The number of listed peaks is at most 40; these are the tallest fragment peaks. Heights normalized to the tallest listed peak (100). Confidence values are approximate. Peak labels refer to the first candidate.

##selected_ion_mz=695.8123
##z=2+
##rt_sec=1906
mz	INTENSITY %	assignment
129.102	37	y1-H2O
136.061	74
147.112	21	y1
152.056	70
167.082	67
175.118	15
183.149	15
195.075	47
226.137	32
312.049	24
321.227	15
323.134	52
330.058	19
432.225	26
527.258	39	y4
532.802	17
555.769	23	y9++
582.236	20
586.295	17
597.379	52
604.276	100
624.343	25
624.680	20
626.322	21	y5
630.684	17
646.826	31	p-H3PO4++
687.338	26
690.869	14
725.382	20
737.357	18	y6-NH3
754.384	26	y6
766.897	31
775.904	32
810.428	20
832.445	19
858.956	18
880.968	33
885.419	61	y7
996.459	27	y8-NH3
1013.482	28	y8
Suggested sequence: LS[+79.9663]PQMQVHQDK (very strong, 99%)
Mods: phosphorylation on S2 | Molecular formula: C55H92N17O21PS | Monoisotopic mass: 1389.6112 Da | Share of listed intensity explained: 26% | Cleavages seen: 7 of 10 | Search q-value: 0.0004 | From protein: Nucleosome-remodeling factor subunit BPTF (BPTF, Q12830) | Position in protein: 2369-2379 | Taxon: Homo sapiens

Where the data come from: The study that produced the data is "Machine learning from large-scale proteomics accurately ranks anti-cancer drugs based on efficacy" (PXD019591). Sample from Homo sapiens. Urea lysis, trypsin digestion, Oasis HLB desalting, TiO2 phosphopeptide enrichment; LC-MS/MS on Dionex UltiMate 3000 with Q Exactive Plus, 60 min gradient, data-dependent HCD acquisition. Recorded for this sample: material: cancer cell line. Digested with trypsin. The mass spectrometer was Q Exactive Plus.